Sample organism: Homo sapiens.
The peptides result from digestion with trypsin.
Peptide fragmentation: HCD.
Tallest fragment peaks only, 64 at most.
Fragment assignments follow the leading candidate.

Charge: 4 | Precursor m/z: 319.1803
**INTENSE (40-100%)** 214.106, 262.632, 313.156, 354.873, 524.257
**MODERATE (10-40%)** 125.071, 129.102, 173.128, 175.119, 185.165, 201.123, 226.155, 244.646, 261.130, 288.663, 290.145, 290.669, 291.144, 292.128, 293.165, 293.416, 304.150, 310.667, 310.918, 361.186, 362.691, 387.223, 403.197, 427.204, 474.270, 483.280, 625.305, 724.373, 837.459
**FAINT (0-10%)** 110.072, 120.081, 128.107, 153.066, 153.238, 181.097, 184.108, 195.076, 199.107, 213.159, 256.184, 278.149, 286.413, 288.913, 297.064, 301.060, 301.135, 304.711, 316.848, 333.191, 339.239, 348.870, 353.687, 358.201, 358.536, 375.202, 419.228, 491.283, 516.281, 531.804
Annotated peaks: {"110.07": "imm H", "173.13": "internal VT-CO", "175.12": "y1", "181.10": "internal TP-H2O", "184.11": "a2", "185.17": "internal LV-CO", "195.08": "b2-NH3", "199.11": "internal TP", "201.12": "internal VT", "213.16": "internal LV", "214.11": "y3^2", "226.16": "internal PK", "262.63": "y4^2", "290.15": "y2", "290.67": "y10^4", "291.14": "b3-H2O", "292.13": "b3-NH3", "304.15": "y5-H2O^2", "313.16": "y5^2", "339.24": "internal PKL", "353.69": "y6-H2O^2", "354.87": "y9^3", "362.69": "y6^2", "387.22": "y10^3", "419.23": "y7^2", "427.20": "y3", "474.27": "y8-H2O^2", "483.28": "y8^2", "524.26": "y4", "531.80": "y9^2", "625.31": "y5", "724.37": "y6", "837.46": "y7"}
Interpretation: NPPKLVTPHDR
Confidence: 99%
Alternative assignments: none found
Monoisotopic mass: 1272.6939 Da | Share of listed intensity explained: 69% | Protein match: SHC-transforming protein 1 (SHC1, P29353) | Measured neutral mass: 1272.692 Da